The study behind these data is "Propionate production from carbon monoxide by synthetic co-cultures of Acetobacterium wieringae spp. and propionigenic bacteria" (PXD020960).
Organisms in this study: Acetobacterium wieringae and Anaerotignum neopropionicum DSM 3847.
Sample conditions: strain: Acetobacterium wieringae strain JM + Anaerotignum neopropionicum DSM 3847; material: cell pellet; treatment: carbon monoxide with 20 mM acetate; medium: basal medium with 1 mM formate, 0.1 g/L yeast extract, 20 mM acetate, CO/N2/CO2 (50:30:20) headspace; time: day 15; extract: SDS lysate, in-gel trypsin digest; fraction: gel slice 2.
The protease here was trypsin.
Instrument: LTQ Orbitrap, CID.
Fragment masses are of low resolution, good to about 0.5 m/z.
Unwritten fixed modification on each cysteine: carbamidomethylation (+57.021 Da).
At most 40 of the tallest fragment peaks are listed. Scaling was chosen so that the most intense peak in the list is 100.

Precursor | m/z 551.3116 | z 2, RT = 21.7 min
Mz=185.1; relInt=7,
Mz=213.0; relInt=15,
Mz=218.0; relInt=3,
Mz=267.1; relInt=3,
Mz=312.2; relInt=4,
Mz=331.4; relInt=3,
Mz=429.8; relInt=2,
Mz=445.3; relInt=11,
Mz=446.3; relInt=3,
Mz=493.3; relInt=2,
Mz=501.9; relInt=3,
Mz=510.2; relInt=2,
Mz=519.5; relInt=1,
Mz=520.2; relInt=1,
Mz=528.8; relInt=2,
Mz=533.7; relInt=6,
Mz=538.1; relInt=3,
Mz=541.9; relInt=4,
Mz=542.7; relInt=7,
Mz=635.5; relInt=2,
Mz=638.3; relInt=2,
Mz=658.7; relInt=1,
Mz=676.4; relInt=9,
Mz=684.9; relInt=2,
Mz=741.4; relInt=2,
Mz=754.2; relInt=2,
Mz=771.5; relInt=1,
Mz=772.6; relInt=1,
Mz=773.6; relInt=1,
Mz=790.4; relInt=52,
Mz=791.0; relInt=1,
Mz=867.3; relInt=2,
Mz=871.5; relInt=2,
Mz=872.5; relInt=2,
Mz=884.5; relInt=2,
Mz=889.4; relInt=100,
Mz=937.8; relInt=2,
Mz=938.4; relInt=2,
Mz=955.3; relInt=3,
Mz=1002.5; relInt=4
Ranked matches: {"VLVNETDIAK": "firm, 99%"}
Modifications: none; Molecular formula: C48H84N12O17; Explained intensity: 79%; Bonds covered: 7 of 9; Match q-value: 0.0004; Organism: Anaerotignum neopropionicum; Precursor neutral mass: 1100.609 Da; Order not fixed by the main ion series: E5-D7
Interpreted peaks:
  185.1 a(2)
  213.0 b(2)
  218.0 y(2)
  312.2 b(3)
  331.4 y(3)
  445.3 y(8)^2
  501.9 y(9)^2
  538.1 b(5)-NH3
  676.4 y(6)
  790.4 y(7)
  871.5 y(8)-H2O
  889.4 y(8)
  938.4 b(9)-NH3
  955.3 b(9)
  1002.5 y(9)